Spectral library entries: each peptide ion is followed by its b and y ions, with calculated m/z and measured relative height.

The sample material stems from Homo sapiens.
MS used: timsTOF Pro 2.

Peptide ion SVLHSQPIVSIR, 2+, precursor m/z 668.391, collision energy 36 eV
899.531 (100) <y8>, 684.440 (87) <y6>, 474.303 (73) <y4>,
812.499 (62) <y7>, 300.192 (58) <b3>, 437.251 (54) <b4>,
652.341 (48) <b6>, 288.203 (46) <y2>, 862.478 (41) <b8>,
524.283 (32) <b5>, 961.547 (29) <b9>, 1048.579 (26) <b10>,
375.235 (17) <y3>, 1036.590 (13) <y9>, 587.388 (11) <y5>

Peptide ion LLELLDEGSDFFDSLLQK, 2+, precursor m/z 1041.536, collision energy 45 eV
275.171 (100) <y2>, 1199.594 (52) <y10>, 469.302 (34) <b4>,
703.398 (32) <y6>, 883.477 (26) <b8>, 388.255 (15) <y3>,
356.218 (13) <b3>, 1500.685 (13) <y13>

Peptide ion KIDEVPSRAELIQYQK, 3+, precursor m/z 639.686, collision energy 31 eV
894.978 (100) <y15++>, 1351.758 (92) <b12>, 666.867 (90) <y11++>,
716.401 (81) <y12++>, 563.299 (50) <b10++>, 838.436 (48) <y14++>,
585.324 (25) <b5>, 740.412 (25) <b13++>, 885.973 (25) <b15++>,
679.377 (18) <y5>, 438.235 (12) <y3>

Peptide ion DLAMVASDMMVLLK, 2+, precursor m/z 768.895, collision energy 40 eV
300.155 (100) <b3>, 431.196 (62) <b4>, 1007.526 (40) <y9>,
373.281 (38) <y3>, 1106.595 (32) <y10>, 936.489 (26) <y8>,
472.349 (24) <y4>, 849.457 (23) <y7>, 260.197 (17) <y2>,
734.430 (16) <y6>, 603.390 (11) <y5>, 229.118 (10) <b2>,
530.264 (9) <b5>, 688.333 (5) <b7>, 1308.672 (5) <y12>,
601.301 (4) <b6>, 1164.510 (4) <b11>, 1237.635 (4) <y11>

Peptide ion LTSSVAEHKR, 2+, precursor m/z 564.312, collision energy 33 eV
739.421 (100) <y6>, 440.273 (99) <y3>, 569.315 (91) <y4>,
640.353 (81) <y5>, 1014.533 (33) <y9>, 826.453 (29) <y7>,
913.485 (14) <y8>

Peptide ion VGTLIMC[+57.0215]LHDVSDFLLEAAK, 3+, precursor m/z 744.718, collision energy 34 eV
644.398 (100) <y6>, 484.313 (76) <b5>, 874.921 (70) <y15++>,
531.314 (68) <y5>, 988.005 (65) <y17++>, 1038.529 (42) <y18++>,
931.463 (18) <y16++>, 1207.620 (16) <y11>, 906.493 (14) <y8>

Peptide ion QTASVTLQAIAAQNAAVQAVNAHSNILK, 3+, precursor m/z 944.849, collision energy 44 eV
1002.553 (100) <y20++>, 487.251 (67) <b5>, 1223.182 (66) <y24++>,
1173.612 (61) <b24++>, 910.492 (59) <y18++>, 718.404 (57) <y14++>,
839.455 (54) <y16++>, 588.299 (53) <b6>, 574.356 (49) <y5>,
533.804 (45) <y10++>, 1173.648 (43) <y23++>, 597.833 (42) <y11++>,
1066.600 (41) <y10>, 1677.903 (39) <y16>, 711.415 (38) <y6>,
1013.563 (38) <b10>, 1293.727 (38) <y12>, 498.285 (37) <y9++>,
1266.698 (35) <y25++>, 1352.741 (31) <y27++>, 487.324 (28) <y4>,
301.151 (25) <b3>, 1549.844 (24) <y15>, 1066.582 (23) <y21++>,
388.183 (22) <b4>, 967.034 (22) <y19++>, 701.383 (21) <b7>,
829.441 (21) <b8>, 896.495 (21) <y8>, 1364.765 (20) <y13>,
647.367 (13) <y12++>, 995.563 (13) <y9>, 1194.659 (11) <y11>,
782.452 (10) <y7>, 874.974 (10) <y17++>, 1084.600 (10) <b11>,
1123.124 (10) <y22++>, 1435.802 (10) <y14>

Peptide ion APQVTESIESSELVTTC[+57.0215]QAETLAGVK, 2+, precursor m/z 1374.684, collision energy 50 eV
717.414 (100) <y7>, 588.372 (84) <y6>, 396.224 (70) <b4>,
626.314 (69) <b6>, 303.203 (51) <y3>, 1278.636 (45) <y12>,
1371.664 (36) <b13>, 497.272 (35) <b5>, 955.473 (35) <b9>,
374.240 (32) <y4>, 487.324 (15) <y5>, 1076.541 (14) <y10>,
1177.588 (14) <y11>

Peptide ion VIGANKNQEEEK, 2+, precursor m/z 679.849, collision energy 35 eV
276.155 (100) <y2>, 904.437 (81) <y7>, 662.299 (73) <y5>,
776.342 (73) <y6>, 1146.539 (64) <y10>, 534.241 (48) <y4>,
1018.480 (47) <y8>, 1083.543 (46) <b10>, 1089.517 (27) <y9>,
405.198 (14) <y3>, 455.261 (13) <b5>

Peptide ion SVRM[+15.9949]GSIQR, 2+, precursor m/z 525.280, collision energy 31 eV
560.315 (100) <y5>, 875.440 (49) <b8>, 707.350 (49) <y6>,
547.266 (43) <b5>, 343.209 (22) <b3>, 747.382 (17) <b7>,
490.244 (15) <b4>, 503.294 (9) <y4>

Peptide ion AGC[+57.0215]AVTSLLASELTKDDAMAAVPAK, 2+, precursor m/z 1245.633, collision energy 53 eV
459.202 (100) <b5>, 315.203 (91) <y3>, 988.477 (91) <y10>,
414.271 (89) <y4>, 360.134 (84) <b4>, 1217.620 (68) <y12>,
1330.703 (33) <y13>, 1273.646 (16) <b13>, 556.345 (14) <y6>,
560.250 (13) <b6>, 873.450 (13) <y9>, 944.487 (13) <b10>